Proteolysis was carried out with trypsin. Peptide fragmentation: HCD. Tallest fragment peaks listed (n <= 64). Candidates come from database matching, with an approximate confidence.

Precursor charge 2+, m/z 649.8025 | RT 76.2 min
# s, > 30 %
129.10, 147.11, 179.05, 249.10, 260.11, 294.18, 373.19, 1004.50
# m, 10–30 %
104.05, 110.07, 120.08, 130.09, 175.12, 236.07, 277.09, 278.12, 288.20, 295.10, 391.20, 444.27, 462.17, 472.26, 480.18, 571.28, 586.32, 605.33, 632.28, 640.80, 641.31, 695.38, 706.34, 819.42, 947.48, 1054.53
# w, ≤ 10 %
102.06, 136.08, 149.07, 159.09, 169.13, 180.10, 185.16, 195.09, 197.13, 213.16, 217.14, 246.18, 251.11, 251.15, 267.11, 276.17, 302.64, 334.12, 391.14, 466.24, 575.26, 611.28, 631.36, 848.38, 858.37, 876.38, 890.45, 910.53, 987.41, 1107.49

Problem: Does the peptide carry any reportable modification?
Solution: Yes. On the peptide: acetylation on the N-terminus.

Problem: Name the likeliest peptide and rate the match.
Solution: (ac)-DHGGALGPEEFK
Estimated probability: 0.99

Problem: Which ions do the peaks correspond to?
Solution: 1004.50 = y10+ | 147.11 = y1+ | 129.10 = y1-H2O+ | 294.18 = y2+ | 571.28 = y11++ | 120.08 = imm F | 110.07 = imm H | 277.09 = b2-H2O+ | 640.80 = parent-H2O++ | 706.34 = y6+ | 130.09 = y1-NH3+ | 295.10 = b2+ | 480.18 = b5+ | 947.48 = y9+ | 632.28 = b7-H2O+ | 462.17 = b5-H2O+ | 819.42 = y7+ | 267.11 = a2+ | 848.38 = a9+ | 987.41 = b10-H2O+ | 334.12 = b3-H2O+ | 102.06 = imm E | 890.45 = y8+ | 575.26 = b6-H2O+ | 876.38 = b9+ | 195.09 = internal HG | 276.17 = y2-H2O+ | 858.37 = b9-H2O+

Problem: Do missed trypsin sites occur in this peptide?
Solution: None were missed.

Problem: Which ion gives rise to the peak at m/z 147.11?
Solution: For m/z 147.11, the assignment is y1+: the last residue (K), charge 1+.

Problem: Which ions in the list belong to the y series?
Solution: y1, y2, y6, y7, y8, y9, y10 and y11.